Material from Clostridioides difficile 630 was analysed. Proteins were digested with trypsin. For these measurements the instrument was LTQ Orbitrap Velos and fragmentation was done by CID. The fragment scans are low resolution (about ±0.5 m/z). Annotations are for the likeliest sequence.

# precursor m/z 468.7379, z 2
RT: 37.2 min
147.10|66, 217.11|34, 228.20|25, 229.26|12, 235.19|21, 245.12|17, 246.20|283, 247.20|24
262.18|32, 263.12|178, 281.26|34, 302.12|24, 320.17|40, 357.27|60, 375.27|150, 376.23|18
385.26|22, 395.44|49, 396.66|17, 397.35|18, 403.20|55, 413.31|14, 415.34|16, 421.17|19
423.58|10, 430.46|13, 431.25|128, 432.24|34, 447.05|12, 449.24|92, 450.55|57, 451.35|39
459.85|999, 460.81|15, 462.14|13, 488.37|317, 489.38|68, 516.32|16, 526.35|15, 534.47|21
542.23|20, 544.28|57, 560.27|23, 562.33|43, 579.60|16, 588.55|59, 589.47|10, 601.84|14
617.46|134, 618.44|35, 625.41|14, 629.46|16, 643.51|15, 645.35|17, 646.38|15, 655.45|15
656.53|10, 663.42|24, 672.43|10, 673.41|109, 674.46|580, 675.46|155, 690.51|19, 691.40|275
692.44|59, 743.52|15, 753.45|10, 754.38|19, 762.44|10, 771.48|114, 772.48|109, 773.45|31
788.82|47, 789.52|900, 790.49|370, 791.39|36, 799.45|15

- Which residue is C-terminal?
  Residue: lysine (K).

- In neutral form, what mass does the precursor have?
  The neutral mass is 935.461 Da, from (m/z − 1.00728) × 2.

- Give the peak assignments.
  147.10 → y1 +K
262.18 → y2 +D
375.27 → y3 +I
488.37 → y4 +I
302.12 → b3 +EDG
449.24 → b4 +F
562.33 → b5 +I
357.27 → y3-H2O
617.46 → y5-H2O
431.25 → b4-H2O
544.28 → b5-H2O
217.11 → a2
459.85 → prec-H2O++
376.23 → y3 iso1
432.24 → b4-H2O iso1
489.38 → y4 iso1

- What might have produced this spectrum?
  EDGFIIDK, probability 99%

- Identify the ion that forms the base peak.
  The annotation at m/z 459.85 is prec-H2O++, which stands for the whole peptide after loss of water.

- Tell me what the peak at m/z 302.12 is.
  m/z 302.12 is identified as b3, representing the first 3 residues (EDG), charge 1+.

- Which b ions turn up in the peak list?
  b3, b4 and b5.

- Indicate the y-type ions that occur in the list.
  y1, y2, y3 and y4.